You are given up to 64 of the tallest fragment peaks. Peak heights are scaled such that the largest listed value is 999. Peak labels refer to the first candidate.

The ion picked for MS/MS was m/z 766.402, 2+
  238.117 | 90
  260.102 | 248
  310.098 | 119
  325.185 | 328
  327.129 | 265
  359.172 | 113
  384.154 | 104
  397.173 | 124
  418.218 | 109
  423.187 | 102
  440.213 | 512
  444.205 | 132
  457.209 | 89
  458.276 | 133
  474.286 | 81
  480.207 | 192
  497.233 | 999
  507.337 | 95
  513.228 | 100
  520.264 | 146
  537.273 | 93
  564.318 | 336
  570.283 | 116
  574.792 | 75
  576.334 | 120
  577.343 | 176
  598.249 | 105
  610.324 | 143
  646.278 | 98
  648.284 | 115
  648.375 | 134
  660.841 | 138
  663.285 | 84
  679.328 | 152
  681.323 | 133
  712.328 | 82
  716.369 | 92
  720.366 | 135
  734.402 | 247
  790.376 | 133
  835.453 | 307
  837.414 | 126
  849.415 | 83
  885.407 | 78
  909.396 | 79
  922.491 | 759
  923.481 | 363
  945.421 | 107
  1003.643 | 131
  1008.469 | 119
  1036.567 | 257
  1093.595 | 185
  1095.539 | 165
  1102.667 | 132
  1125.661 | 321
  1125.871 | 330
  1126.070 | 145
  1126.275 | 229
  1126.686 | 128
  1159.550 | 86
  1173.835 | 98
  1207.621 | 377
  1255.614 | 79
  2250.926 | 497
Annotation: 576.334 = y5; 734.402 = y7 +SA; 835.453 = y8 +T; 922.491 = y9 +S; 1207.621 = y12 +DGI; 325.185 = b3 +[Delta:H(2)C(2)]-IGQ; 440.213 = b4 +D; 497.233 = b5 +G; 610.324 = b6 +I; 423.187 = b4-NH3; 480.207 = b5-NH3; 679.328 = b7-H2O
Possible peptides:
* [Delta:H(2)C(2)]-IGQDGISTSATTNLK: probable
Modified residues: an acetaldehyde adduct on the N-terminus
Theoretical neutral mass: 1530.7890 Da
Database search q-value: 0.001
Source protein: Apolipoprotein B-100 (APOB, P04114)
Protein positions: 1647-1661
Species: Homo sapiens
Observed mass: 1530.789 Da
Order not shown by the fragments: I1-Q3, S9-A10, T11-K15

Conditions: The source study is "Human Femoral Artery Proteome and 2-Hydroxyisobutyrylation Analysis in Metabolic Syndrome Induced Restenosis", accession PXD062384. Taxon: Homo sapiens. Digestion: trypsin. Spectrometer: timsTOF Pro. Fragment peaks have been charge-reduced to 1+ wherever their charge could be determined.